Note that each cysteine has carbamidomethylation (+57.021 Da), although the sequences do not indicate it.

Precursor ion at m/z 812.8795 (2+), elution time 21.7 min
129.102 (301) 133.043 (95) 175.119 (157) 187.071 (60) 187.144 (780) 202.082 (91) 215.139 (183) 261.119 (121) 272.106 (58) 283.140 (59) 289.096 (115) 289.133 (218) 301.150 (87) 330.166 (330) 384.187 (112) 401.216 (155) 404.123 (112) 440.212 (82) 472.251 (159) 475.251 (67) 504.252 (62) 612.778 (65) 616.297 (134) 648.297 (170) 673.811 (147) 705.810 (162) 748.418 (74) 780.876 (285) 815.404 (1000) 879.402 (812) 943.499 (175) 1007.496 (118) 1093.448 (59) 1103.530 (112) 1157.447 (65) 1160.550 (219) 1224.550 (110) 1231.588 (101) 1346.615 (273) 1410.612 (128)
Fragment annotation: 175.119 = y1 +R, 401.216 = y3 +PE, 472.251 = y4 +A, 879.402 = y7 +PYM(+15.99), 1007.496 = y8 +K, 504.252 = y8(2+), 648.297 = y11(2+) +AGC, 1410.612 = y12 +D, 705.810 = y12(2+), 215.139 = b2 +TI, 330.166 = b3 +D, 612.778 = b11(2+), 384.187 = y3-NH3, 815.404 = y7-CH4SO, 943.499 = y8-CH4SO, 1103.530 = y9-CH4SO, 1160.550 = y10-CH4SO, 1231.588 = y11-CH4SO, 616.297 = y11-CH4SO(2+), 1346.615 = y12-CH4SO, 673.811 = y12-CH4SO(2+), 187.144 = a2, 780.876 = prec-CH4SO(2+), 187.071 = int. DA, 289.096 = int. AGC, 289.133 = int. CK, 404.123 = int. DAGC, 133.043 = imm. C(cam)
Proposed peptides:
* TIDAGCKPYM(+15.99)APER [very high]
PTMs: oxidation on M10
Formula: C68H109N19O23S2
Calculated mass: 1623.7385 Da
Mass error: +3.6 ppm
Matched intensity: 85%
Bond coverage: 7 of 13
Protein match: Dual specificity mitogen-activated protein kinase kinase 6 (MAP2K6, P52564)
Protein's organism: Homo sapiens
Order not shown by the fragments: T1-I2, A4-C6, P8-M10, P12-E13

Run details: Sampled organism(s): Homo sapiens. Sample conditions: clinical group: histologically normal; time: fetal; material: heart; extract: basic reversed-phase peptide fractionation; method: basic reversed-phase fractionation, LTQ Orbitrap Elite; fraction: 14. The proteins were cleaved with trypsin. Fragmentation mode: HCD.